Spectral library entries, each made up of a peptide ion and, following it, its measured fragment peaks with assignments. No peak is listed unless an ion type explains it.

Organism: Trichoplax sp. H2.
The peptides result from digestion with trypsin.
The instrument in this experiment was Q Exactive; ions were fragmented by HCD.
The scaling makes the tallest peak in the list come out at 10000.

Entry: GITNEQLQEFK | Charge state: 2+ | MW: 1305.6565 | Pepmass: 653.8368
m/e,Intensity,annotation
143.118,10000,a2+
171.113,3386,b2+
294.181,2656,y2+
147.113,2473,y1+
921.467,2430,y7+
244.165,2401,a3+
216.098,2100,int TN
129.102,2029,y1-H2O+
792.424,1687,y6+
664.365,1675,y5+
551.282,1573,y4+
1136.562,1326,y9+
405.214,1304,y3-H2O+
130.086,1266,y1-NH3+
423.226,1210,y3+
1035.505,1178,y8+
775.400,1146,y6-NH3+
272.160,1099,b3+
215.138,1093,int IT
534.257,1034,y4-NH3+
533.272,653,y4-H2O+
498.221,630,b5-NH3+
345.139,618,int TNE
903.452,541,y7-H2O+
101.071,521,Imm-Q
198.087,513,int TN-H2O
254.149,504,b3-H2O+
120.081,496,Imm-F
369.175,455,b4-NH3+
371.193,281,int EQL
372.152,259,int NEQ
258.106,253,int EQ
774.413,232,y6-H2O+
188.103,223,int TN-CO
244.092,214,int NE
568.781,194,y9++
515.250,192,b5+
368.191,180,b4-H2O+
242.150,179,int QL
102.055,174,Imm-E
497.233,170,b5-H2O+
473.196,168,int TNEQ
226.081,164,int NE-H2O
560.271,160,y9-NH3++
1018.479,149,y8-NH3+
Conf.: almost certain

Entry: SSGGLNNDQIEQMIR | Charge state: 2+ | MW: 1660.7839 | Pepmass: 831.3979
m/e,Intensity,annotation
676.345,10000,y5+
175.119,8922,y1+
1260.598,6991,y10+
547.303,6863,y4+
917.485,2738,y7+
288.204,2417,y2+
789.428,2402,y6+
289.112,2366,b4+
1146.554,2279,y9+
419.242,2264,y3+
1032.517,1852,y8+
Conf.: almost certain

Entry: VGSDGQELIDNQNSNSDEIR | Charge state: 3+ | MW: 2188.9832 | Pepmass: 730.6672
m/e,Intensity,annotation
820.380,10000,y7+
175.118,8286,y1+
934.424,7861,y8+
288.202,7801,y2+
619.304,6606,y5+
733.346,5879,y6+
786.359,3481,b8+
417.244,2237,y3+
532.272,2191,y4+
544.241,2058,b6+
655.259,2042,b7-H2O+
917.397,1933,y8-NH3+
341.147,1716,b4-H2O+
769.342,1690,b8-NH3+
Conf.: almost certain

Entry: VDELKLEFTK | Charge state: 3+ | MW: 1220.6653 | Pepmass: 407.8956
m/e,Intensity,annotation
72.081,10000,Imm-V
129.102,4614,y1-H2O+
86.097,3591,Imm-L/I
84.081,2942,Imm-K-NH3
120.081,1819,Imm-F
130.086,1135,y1-NH3+
147.112,1041,y1+
245.077,837,int DE
217.082,663,int DE-CO
84.045,510,Imm-E-H2O
248.161,490,y2+
74.060,468,y1++
187.108,443,a2+
102.055,378,Imm-E
495.286,305,y8-H2O++
215.102,266,b2+
242.186,261,int LK
395.228,197,y3+
524.269,130,y4+
88.040,130,Imm-D
383.225,121,y6++
637.352,111,y5+
Conf.: almost certain